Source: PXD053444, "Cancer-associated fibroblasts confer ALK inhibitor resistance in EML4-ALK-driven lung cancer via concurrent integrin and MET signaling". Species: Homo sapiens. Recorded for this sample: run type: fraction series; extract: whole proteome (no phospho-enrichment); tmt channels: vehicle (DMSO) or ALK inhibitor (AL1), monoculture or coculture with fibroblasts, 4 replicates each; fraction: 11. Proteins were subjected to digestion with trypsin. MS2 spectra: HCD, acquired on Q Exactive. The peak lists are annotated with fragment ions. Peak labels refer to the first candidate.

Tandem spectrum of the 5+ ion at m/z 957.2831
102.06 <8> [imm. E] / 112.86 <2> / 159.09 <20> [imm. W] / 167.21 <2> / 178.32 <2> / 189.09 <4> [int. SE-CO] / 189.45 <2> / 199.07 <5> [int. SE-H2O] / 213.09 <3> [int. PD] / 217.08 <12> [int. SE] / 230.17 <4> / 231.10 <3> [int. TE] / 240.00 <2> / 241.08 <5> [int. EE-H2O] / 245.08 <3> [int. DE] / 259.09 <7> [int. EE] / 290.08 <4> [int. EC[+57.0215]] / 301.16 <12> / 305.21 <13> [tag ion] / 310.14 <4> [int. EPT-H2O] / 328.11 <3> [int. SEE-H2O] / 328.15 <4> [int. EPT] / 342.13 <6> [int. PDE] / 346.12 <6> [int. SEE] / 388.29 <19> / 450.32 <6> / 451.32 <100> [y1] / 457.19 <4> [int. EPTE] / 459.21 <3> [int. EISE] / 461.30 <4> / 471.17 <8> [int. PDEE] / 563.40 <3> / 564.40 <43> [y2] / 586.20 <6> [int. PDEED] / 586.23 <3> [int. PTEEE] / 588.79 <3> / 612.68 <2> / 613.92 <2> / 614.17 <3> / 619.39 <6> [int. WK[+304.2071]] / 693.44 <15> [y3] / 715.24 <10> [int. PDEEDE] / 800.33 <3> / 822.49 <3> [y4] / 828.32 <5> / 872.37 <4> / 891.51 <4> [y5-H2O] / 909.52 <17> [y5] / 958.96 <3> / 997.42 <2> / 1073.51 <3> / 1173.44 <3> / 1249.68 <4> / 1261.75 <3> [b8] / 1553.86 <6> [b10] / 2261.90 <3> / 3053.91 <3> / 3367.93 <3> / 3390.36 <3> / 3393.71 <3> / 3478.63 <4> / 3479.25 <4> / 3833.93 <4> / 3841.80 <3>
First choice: [+304.2071]-RFEIINAIYEPTEEEC[+57.0215]EWK[+304.2071]PDEEDEISEELK[+304.2071]
Conf.: toss-up
Other possibilities: none in contention
Neutral mass: 4781.379 Da